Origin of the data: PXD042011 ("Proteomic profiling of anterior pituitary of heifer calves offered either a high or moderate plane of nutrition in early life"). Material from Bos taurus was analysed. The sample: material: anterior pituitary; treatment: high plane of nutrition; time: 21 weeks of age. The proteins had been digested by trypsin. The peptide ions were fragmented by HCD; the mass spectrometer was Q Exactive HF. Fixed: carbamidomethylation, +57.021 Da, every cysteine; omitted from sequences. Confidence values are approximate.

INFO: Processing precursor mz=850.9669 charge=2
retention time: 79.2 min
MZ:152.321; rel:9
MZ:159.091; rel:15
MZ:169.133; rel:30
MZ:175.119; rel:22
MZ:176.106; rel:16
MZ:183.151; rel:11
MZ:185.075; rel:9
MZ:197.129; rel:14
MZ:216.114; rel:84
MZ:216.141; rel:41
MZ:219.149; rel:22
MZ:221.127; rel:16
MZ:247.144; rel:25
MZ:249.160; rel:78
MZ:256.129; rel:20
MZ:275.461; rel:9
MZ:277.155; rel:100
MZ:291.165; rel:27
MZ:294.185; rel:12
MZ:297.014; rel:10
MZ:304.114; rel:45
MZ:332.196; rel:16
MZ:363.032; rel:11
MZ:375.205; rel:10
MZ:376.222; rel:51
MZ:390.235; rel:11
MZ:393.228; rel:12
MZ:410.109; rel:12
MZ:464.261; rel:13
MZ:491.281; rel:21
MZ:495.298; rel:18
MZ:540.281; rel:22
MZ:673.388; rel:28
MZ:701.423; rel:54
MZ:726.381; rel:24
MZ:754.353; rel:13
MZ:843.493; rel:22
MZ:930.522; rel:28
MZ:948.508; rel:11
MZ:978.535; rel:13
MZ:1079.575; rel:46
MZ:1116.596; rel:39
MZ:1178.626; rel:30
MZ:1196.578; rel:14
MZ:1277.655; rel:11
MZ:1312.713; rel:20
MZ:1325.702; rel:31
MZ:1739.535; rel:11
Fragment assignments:
mz,ion
291.165,y3
390.235,y4
491.281,y5
701.423,y7
978.535,y9
1079.575,y10
540.281,y10^2
1178.626,y11
1325.702,y12
277.155,b2
376.222,b3
249.160,a2
219.149,VF-CO internal
247.144,VF internal
Match: YIVFVTNYPLTVSGK
Match probability: 99%
PTMs: none | Calculated mass: 1699.9185 Da | Bond coverage: 9 of 14 | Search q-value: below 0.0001